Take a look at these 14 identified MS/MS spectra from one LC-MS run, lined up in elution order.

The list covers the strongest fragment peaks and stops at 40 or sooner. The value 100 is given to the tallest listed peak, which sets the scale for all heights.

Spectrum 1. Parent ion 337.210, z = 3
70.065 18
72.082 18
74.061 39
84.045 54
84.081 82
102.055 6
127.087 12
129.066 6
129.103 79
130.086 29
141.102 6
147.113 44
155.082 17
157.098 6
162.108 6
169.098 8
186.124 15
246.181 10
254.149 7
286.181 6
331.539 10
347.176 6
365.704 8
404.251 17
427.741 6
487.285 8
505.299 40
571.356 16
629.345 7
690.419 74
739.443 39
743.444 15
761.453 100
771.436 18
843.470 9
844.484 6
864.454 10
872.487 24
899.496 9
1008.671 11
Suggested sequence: KAAPAPKAQK
Probability: 0.90
Ions assigned:
147.113  y_1
74.061  y_1(2+)
571.356  y_5
286.181  y_5(2+)
739.443  y_7
129.103  y_1-H2O
130.086  y_1-NH3
254.149  b_3-NH3
127.087  b_3-H2O(2+)
331.539  precursor-NH3(3+)
70.065  imm(P)
84.045  imm(Q-NH3)
84.081  imm(K-NH3)

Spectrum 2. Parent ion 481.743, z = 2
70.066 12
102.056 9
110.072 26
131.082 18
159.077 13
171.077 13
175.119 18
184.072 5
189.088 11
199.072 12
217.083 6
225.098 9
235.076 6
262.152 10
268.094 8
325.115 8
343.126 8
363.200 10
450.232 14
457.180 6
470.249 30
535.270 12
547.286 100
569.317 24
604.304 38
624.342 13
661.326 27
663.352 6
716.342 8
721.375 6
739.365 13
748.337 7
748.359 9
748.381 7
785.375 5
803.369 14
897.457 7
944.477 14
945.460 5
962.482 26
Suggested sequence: HSNPPPASR
Probability: 0.98
Ions assigned:
175.119  y_1
262.152  y_2
624.342  y_6
225.098  b_2
721.375  y_7-NH3
962.482  precursor
70.066  imm(P)
110.072  imm(H)
Probable co-eluting peptide: ESSGGPSTSR/2 at m/z 482.72, with b_2 217.083, y_3 363.200, y_4 450.232, y_5 547.286, y_6 604.304, y_7 661.326, y_8 748.359

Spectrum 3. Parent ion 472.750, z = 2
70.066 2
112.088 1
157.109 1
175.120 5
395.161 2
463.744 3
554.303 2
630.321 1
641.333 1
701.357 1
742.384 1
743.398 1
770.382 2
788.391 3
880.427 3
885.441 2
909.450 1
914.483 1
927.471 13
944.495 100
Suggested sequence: RSAPAASER
Probability: 0.90
Ions assigned:
175.120  y_1
630.321  y_6
701.357  y_7
788.391  y_8
554.303  b_6
641.333  b_7
770.382  b_8
157.109  y_1-H2O
742.384  a_8
463.744  precursor-H2O(2+)
944.495  precursor
70.066  imm(P)
112.088  imm(R-NH3)

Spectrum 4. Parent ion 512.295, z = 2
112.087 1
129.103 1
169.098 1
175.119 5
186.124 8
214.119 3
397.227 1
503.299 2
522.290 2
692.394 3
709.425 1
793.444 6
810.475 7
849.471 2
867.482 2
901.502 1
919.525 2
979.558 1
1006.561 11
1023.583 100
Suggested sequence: NVTGIAHRR
Probability: 0.90
Ions assigned:
175.119  y_1
709.425  y_6
810.475  y_7
214.119  b_2
849.471  b_8
522.290  y_4-NH3
692.394  y_6-NH3
793.444  y_7-NH3
397.227  y_7-NH3(2+)
186.124  a_2
1023.583  precursor
112.087  imm(R-NH3)

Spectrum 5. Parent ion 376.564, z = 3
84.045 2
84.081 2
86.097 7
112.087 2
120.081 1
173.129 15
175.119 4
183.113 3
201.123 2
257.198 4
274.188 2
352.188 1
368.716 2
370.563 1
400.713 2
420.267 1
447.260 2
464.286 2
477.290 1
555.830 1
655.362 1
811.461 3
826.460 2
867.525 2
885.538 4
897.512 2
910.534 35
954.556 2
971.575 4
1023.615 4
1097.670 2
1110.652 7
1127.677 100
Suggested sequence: SIVRINRNR
Probability: 0.90
Ions assigned:
175.119  y_1
464.286  y_7(2+)
201.123  b_2
420.267  b_7(2+)
477.290  b_8(2+)
655.362  y_5-NH3
811.461  y_6-NH3
910.534  y_7-NH3
1023.615  y_8-NH3
183.113  b_2-H2O
173.129  a_2
370.563  precursor-H2O(3+)
1127.677  precursor
86.097  imm(L/I)
112.087  imm(R-NH3)

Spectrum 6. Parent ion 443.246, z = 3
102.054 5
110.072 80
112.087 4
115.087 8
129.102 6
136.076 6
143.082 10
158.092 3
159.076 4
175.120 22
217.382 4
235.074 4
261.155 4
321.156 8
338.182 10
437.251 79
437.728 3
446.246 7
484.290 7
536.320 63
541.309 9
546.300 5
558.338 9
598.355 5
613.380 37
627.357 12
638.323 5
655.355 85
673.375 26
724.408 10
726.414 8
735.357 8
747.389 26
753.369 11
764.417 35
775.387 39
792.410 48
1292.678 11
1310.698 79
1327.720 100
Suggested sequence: RVVEGNHVVYR
Probability: 0.99
Ions assigned:
175.120  y_1
338.182  y_2
437.251  y_3
536.320  y_4
673.375  y_5
484.290  b_4
541.309  b_5
655.355  b_6
792.410  b_7
446.246  b_8(2+)
158.092  y_1-NH3
321.156  y_2-NH3
638.323  b_6-NH3
775.387  b_7-NH3
437.728  b_8-NH3(2+)
627.357  a_6
764.417  a_7
1327.720  precursor
102.054  imm(E)
110.072  imm(H)
112.087  imm(R-NH3)
136.076  imm(Y)

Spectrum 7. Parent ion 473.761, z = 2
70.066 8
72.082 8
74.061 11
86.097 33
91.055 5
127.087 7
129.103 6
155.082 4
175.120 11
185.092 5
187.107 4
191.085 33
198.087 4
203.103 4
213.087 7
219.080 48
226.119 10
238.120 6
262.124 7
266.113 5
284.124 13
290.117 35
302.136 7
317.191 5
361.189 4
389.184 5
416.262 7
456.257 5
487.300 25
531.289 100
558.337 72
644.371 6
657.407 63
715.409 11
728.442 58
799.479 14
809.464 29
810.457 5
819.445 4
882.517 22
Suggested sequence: M(ox)AAVAAVAAR
Probability: 0.99
Ions assigned:
175.120  y_1
317.191  y_3
416.262  y_4
487.300  y_5
558.337  y_6
657.407  y_7
728.442  y_8
799.479  y_9
219.080  b_2
290.117  b_3
389.184  b_4
155.082  b_2-CH4SO
226.119  b_3-CH4SO
191.085  a_2
262.124  a_3
361.189  a_4
72.082  imm(V)

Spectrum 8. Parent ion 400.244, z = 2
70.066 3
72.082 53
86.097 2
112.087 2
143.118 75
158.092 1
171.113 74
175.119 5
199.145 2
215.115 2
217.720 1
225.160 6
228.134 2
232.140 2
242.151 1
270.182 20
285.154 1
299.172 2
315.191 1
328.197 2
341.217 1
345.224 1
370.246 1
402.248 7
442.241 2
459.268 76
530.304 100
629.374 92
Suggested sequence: AVVAGGLGR
Probability: 0.99
Ions assigned:
175.119  y_1
232.140  y_2
345.224  y_3
402.248  y_4
459.268  y_5
530.304  y_6
629.374  y_7
315.191  y_7(2+)
171.113  b_2
270.182  b_3
341.217  b_4
158.092  y_1-NH3
215.115  y_2-NH3
328.197  y_3-NH3
442.241  y_5-NH3
143.118  a_2
199.145  internal VV
228.134  internal VAG
285.154  internal VAGG
299.172  internal AGGL
72.082  imm(V)
86.097  imm(L/I)
112.087  imm(R-NH3)

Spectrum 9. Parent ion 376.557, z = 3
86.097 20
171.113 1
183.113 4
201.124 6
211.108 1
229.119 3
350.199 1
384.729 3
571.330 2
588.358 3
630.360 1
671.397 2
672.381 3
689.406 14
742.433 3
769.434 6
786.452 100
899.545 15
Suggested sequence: EVIPTTVRGR
Probability: 0.90
Ions assigned:
588.358  y_5
689.406  y_6
786.452  y_7
899.545  y_8
229.119  b_2
571.330  y_5-NH3
671.397  y_6-H2O
672.381  y_6-NH3
769.434  y_7-NH3
384.729  y_7-H2O(2+)
211.108  b_2-H2O
201.124  a_2
86.097  imm(L/I)

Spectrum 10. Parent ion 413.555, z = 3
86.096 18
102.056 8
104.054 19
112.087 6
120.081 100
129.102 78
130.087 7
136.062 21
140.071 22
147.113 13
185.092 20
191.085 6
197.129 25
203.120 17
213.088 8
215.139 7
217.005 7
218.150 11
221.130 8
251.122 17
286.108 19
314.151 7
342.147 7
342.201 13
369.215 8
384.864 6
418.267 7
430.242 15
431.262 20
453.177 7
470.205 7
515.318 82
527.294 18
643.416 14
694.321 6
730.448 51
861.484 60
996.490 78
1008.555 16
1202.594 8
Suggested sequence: ETFMSKPSIAK
Probability: 0.99
Ions assigned:
147.113  y_1
218.150  y_2
418.267  y_4
515.318  y_5
643.416  y_6
730.448  y_7
861.484  y_8
1008.555  y_9
129.102  y_1-H2O
130.087  y_1-NH3
213.088  b_2-H2O
102.056  a_1
185.092  internal PS
369.215  internal PSIA
86.096  imm(L/I)
104.054  imm(M)
120.081  imm(F)

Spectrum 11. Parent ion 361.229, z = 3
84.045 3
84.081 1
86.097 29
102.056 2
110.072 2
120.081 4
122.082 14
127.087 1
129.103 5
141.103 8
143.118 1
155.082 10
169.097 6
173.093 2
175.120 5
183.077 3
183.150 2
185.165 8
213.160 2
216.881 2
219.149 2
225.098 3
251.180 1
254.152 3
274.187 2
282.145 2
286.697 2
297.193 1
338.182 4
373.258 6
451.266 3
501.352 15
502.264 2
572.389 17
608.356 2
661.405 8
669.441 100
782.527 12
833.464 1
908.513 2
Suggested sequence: EAVIPAKVVR
Probability: 0.99
Ions assigned:
175.120  y_1
274.187  y_2
373.258  y_3
501.352  y_4
251.180  y_4(2+)
572.389  y_5
286.697  y_5(2+)
669.441  y_6
782.527  y_7
183.077  b_2-H2O
282.145  b_3-H2O
102.056  a_1
173.093  a_2
141.103  internal PA-CO
169.097  internal PA
185.165  internal VI-CO
213.160  internal VI
297.193  internal PAK
84.045  imm(E-H2O)
84.081  imm(K-NH3)
86.097  imm(L/I)

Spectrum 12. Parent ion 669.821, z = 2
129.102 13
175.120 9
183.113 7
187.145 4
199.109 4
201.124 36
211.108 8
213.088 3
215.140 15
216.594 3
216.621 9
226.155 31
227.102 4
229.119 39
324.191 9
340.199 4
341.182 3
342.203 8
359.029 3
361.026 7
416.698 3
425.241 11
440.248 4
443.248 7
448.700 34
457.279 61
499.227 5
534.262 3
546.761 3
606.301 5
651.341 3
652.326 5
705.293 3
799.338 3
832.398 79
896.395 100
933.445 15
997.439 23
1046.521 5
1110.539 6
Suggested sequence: EVLTPEYM(ox)GQR
Probability: 0.99
Ions assigned:
175.120  y_1
799.338  y_6
896.395  y_7
448.700  y_7(2+)
997.439  y_8
499.227  y_8(2+)
1110.539  y_9
229.119  b_2
342.203  b_3
443.248  b_4
832.398  b_7
606.301  y_5-CH4SO
933.445  y_8-CH4SO
1046.521  y_9-CH4SO
546.761  y_9-H2O(2+)
211.108  b_2-H2O
324.191  b_3-H2O
425.241  b_4-H2O
651.341  b_6-H2O
201.124  a_2
187.145  internal LT-CO
199.109  internal TP
215.140  internal LT
227.102  internal PE

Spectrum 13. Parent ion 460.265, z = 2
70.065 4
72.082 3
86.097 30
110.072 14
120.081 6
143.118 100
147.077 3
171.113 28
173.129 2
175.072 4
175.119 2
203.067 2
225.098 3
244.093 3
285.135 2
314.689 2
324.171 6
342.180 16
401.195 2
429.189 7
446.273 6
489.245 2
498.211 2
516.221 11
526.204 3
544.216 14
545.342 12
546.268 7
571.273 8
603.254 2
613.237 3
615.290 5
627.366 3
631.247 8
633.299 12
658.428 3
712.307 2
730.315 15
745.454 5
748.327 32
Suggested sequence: SSSIVSLAR
Probability: 0.99
Ions assigned:
175.119  y_1
446.273  y_4
545.342  y_5
658.428  y_6
745.454  y_7
175.072  b_2
244.093  b_3-H2O
147.077  a_2
72.082  imm(V)
86.097  imm(L/I)
Probable co-eluting peptide: GLDSGFHSV/2 at m/z 459.72, with b_2 171.113, y_3 342.180, y_4 489.245, y_5 546.268, y_6 633.299, y_7 748.327

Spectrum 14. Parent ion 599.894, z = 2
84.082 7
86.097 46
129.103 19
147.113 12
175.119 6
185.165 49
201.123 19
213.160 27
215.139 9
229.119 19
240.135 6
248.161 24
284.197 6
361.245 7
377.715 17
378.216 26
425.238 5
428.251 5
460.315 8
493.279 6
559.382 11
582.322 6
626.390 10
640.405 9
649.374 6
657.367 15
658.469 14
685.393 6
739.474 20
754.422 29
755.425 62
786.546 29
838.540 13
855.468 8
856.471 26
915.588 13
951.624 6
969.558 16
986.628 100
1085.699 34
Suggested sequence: LVAEKVVVITK
Probability: 0.99
Ions assigned:
147.113  y_1
248.161  y_2
361.245  y_3
460.315  y_4
559.382  y_5
786.546  y_7
915.588  y_8
986.628  y_9
1085.699  y_10
213.160  b_2
284.197  b_3
640.405  b_6
739.474  b_7
838.540  b_8
951.624  b_9
129.103  y_1-H2O
185.165  a_2
215.139  internal IT
428.251  internal VAEK
84.082  imm(K-NH3)
86.097  imm(L/I)

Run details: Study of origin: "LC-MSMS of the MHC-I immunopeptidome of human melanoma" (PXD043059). Taxonomy: Homo sapiens. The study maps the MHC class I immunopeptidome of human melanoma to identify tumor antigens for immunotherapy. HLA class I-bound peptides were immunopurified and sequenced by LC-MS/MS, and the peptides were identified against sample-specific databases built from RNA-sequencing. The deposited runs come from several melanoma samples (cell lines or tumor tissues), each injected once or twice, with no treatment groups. Sample conditions: extract: MHC class I immunoprecipitated peptides. The experiment did not involve protease digestion of the sample. The experiment used orbitrap as its mass spectrometer.